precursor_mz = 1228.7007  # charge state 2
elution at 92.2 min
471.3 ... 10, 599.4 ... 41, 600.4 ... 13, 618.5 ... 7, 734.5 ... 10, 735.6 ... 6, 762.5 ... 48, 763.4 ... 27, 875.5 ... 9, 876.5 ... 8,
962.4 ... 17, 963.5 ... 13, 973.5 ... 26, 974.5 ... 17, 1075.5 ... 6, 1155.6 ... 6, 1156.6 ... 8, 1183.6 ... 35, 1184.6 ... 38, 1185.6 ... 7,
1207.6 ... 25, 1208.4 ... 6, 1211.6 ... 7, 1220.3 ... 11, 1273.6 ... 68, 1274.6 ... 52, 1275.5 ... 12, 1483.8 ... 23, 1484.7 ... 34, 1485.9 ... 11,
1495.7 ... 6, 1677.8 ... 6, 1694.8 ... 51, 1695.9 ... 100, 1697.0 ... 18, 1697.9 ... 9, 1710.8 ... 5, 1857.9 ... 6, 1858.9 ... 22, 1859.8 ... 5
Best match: [TMT6plex]-QLQYPNPLPTLSGAELEK[TMT6plex], 99%
PTMs: a TMT 6/10/11-plex tag on the N-terminus and a TMT 6/10/11-plex tag on K18
Elemental formula: C106[13C]8H184N24[15N]2O33
Precursor error: +5.7 ppm
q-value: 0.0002
Neutral mass: 2455.387 Da
Fragment annotation:
471.3 ... 10 "b2", 599.4 ... 41 "b3", 600.4 ... 13 "b3 iso1", 618.5 ... 7 "y3", 734.5 ... 10 "a4", 735.6 ... 6 "n/a", 762.5 ... 48 "b4", 763.4 ... 27 "b4 iso1", 875.5 ... 9 "y6", 876.5 ... 8 "n/a",
962.4 ... 17 "y7", 963.5 ... 13 "n/a", 973.5 ... 26 "b6", 974.5 ... 17 "b6 iso1", 1075.5 ... 6 "y8", 1155.6 ... 6 "a8", 1156.6 ... 8 "n/a", 1183.6 ... 35 "b8", 1184.6 ... 38 "n/a", 1185.6 ... 7 "n/a",
1207.6 ... 25 "n/a", 1208.4 ... 6 "n/a", 1211.6 ... 7 "n/a", 1220.3 ... 11 "n/a", 1273.6 ... 68 "y10", 1274.6 ... 52 "y10 iso1", 1275.5 ... 12 "n/a", 1483.8 ... 23 "y12", 1484.7 ... 34 "n/a", 1485.9 ... 11 "n/a",
1495.7 ... 6 "n/a", 1677.8 ... 6 "y14-NH3", 1694.8 ... 51 "y14", 1695.9 ... 100 "n/a", 1697.0 ... 18 "n/a", 1697.9 ... 9 "n/a", 1710.8 ... 5 "n/a", 1857.9 ... 6 "y15", 1858.9 ... 22 "n/a", 1859.8 ... 5 "n/a"

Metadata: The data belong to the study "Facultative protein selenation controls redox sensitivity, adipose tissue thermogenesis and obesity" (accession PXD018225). Sample species: Mus musculus. The proteins were cleaved with trypsin. The peptide ions were fragmented by CID; the mass spectrometer was LTQ Orbitrap Velos. Fragment tolerance: 0.5 m/z.